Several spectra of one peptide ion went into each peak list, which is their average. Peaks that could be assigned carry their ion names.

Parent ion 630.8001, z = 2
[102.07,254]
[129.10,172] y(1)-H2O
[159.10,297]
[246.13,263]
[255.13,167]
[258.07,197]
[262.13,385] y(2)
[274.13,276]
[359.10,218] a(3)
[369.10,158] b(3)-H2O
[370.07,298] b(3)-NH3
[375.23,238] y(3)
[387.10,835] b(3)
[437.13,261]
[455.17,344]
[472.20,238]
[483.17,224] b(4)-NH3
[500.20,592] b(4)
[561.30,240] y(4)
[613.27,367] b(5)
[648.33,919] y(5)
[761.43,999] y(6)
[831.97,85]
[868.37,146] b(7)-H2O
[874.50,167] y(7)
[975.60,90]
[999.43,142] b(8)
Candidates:
1. C[+39.9949]NEIISWLDK - 99%
PTMs: cyclised carbamidomethylation on C1 | Explained intensity: 71% | Taxon: Rattus norvegicus | Stretches of unproven order: C1-E3, D9-K10

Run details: The sample analysed here came from Rattus norvegicus. The fragments were produced by CID.